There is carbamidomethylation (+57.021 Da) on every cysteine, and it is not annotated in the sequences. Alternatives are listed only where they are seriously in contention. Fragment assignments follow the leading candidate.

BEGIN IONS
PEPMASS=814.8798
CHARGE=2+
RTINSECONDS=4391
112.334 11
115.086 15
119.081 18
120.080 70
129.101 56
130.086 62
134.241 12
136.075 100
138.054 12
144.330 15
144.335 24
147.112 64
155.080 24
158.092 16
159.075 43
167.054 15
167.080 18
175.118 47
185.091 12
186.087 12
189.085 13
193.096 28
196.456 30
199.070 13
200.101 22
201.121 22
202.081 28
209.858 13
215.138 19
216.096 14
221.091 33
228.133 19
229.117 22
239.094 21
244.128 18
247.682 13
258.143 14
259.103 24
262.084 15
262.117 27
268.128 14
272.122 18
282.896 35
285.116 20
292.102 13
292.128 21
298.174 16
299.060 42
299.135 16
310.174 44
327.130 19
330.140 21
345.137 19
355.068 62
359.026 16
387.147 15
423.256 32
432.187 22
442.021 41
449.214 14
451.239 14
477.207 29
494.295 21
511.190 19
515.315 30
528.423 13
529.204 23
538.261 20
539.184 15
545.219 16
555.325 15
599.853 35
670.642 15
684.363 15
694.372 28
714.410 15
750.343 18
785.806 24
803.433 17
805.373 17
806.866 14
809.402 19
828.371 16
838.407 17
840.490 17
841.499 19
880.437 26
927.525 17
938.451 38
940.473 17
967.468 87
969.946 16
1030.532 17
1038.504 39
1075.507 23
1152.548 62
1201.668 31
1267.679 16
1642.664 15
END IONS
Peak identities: 147.11 (y1 +K) | 310.17 (y2 +Y) | 423.26 (y3 +L) | 494.30 (y4 +A) | 694.37 (y6 +AE) | 809.40 (y7 +D) | 880.44 (y8 +A) | 967.47 (y9 +S) | 1038.50 (y10 +A) | 1152.55 (y11 +N) | 159.08 (b2 +AS) | 216.10 (b3 +G) | 330.14 (b4 +N) | 477.21 (b5 +F) | 129.10 (y1-H2O) | 130.09 (y1-NH3) | 449.21 (a5) | 259.10 (internal-SGN) | 272.12 (internal-AEA) | 345.14 (internal-ASAD) | 387.15 (internal-ADAE) | 120.08 (immonium F) | 136.08 (immonium Y)
Putative IDs:
* ASGNFNASADAEALYK, 99%
Error: -1.7 ppm; Matched intensity: 37%; Protein match: Annexin (ANXA5, A0A671YT50); Location: 13-28; Taxon: Sparus aurata; Precursor neutral mass: 1627.745 Da; Order not shown by the fragments: A1-S2, A11-E12

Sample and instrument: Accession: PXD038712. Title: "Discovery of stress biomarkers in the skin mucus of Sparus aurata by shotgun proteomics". This sample is of Sparus aurata origin. Sample conditions: material: skin mucus; treatment: repeated net-handling. The peptides result from digestion with trypsin. Instrument: Q Exactive.